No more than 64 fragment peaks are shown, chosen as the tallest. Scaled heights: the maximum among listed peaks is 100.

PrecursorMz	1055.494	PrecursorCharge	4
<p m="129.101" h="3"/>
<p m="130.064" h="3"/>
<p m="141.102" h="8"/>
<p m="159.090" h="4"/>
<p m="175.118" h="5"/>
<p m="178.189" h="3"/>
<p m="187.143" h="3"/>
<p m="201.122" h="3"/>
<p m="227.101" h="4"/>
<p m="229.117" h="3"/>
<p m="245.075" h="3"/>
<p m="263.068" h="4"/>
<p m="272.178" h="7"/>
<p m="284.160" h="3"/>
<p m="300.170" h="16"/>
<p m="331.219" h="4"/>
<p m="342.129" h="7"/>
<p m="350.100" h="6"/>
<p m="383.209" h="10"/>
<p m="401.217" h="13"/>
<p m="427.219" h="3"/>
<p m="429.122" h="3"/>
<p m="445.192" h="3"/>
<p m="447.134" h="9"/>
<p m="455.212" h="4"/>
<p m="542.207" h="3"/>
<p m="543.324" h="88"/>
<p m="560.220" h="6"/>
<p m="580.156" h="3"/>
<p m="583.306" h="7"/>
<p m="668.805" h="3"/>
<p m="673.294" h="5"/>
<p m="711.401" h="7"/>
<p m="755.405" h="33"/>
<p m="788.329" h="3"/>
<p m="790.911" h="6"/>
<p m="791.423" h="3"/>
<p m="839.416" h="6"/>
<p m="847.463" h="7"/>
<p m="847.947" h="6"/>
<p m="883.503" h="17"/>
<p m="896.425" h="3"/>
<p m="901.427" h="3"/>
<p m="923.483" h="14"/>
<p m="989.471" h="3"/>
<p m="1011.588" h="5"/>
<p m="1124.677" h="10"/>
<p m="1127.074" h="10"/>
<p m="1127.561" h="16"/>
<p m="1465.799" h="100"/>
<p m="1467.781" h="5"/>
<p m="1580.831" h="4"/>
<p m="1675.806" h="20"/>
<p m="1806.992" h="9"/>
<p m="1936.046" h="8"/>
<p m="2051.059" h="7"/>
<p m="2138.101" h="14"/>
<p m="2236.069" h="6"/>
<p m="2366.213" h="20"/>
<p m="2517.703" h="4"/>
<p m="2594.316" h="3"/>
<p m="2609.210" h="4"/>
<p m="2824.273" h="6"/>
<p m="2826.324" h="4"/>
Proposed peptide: LWTLSANDMEDDSM[+15.9949]DLIDSDELLDPEDLKKPDPASLR - tentative, 50%; LWTLSANDM[+15.9949]EDDSMDLIDSDELLDPEDLKKPDPASLR - tentative, 50%
Explained peaks, taking the likeliest candidate: 175.12: y(1); 543.32: y(5); 755.41: y(7); 883.50: y(8); 1011.59: y(9); 1124.68: y(10); 1465.80: y(13); 1580.83: y(14); 790.91: y(14)(2+); 847.46: y(15)(2+); 1806.99: y(16); 1936.05: y(17); 2051.06: y(18); 2138.10: y(19); 1127.07: y(20)(2+); 2366.21: y(21); 2594.32: y(23); 300.17: b(2); 401.22: b(3); 901.43: b(8); 2236.07: y(20)-17; 383.21: b(3)-18; 272.18: a(2); 201.12: int. LS; 227.10: int. PE; 229.12: int. DL; 245.08: int. ED; 263.07: int. M[+15.9949]D; 342.13: int. DPE; 350.10: int. DSM[+15.9949]; 445.19: int. SDEL; 447.13: int. EDDS; 455.21: int. LDPE; 583.31: int. PEDLK; 711.40: int. PEDLKK; 159.09: Imm-W

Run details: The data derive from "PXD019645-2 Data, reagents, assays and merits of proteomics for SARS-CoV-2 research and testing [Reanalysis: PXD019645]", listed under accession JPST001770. Proteins were subjected to digestion with trypsin. Acquisition instrument: Orbitrap Fusion Lumos.